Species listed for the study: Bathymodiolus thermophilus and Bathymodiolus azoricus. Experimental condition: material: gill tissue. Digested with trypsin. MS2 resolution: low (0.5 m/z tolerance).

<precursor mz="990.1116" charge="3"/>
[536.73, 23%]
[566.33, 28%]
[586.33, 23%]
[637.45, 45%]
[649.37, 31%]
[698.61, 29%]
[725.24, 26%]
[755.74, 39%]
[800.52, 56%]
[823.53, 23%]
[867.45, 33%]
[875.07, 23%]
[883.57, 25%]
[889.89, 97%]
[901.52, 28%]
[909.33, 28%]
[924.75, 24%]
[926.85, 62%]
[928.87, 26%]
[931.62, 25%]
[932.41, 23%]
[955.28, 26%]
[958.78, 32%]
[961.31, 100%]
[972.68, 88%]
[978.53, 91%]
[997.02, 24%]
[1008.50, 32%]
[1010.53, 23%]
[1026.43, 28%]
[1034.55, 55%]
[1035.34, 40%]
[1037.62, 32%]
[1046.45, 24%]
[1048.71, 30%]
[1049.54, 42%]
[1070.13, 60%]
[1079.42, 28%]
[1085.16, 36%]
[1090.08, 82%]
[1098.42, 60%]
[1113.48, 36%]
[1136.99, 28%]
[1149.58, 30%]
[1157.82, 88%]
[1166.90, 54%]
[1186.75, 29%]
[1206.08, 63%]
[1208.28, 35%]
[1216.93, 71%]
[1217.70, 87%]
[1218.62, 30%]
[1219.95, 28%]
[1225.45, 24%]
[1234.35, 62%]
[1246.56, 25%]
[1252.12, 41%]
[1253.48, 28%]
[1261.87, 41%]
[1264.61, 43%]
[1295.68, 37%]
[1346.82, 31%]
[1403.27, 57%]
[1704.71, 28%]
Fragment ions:
637.45	y6
800.52	y7
901.52	y8
1048.71	y9
1149.58	y10
1264.61	y11
1098.42	y21++
1234.35	y24++
931.62	b10
1704.71	b18
961.31	b20++
1034.55	b21++
1085.16	b22++
1166.90	b23++
883.57	y8-H2O
1246.56	y11-H2O
1010.53	y19-H2O++
1157.82	b23-H2O++
1208.28	b24-H2O++
Suggested sequence: TGTELGTLSATDADADANDTFTYTSSNTK (0.90)
Formula: C122H190N32O54 | Calculated monoisotopic mass: 2967.3105 Da | Mass error: +0.8 ppm | Share of listed intensity explained: 32% | Cleavages seen: 9 of 28 | Precursor neutral mass: 2967.313 Da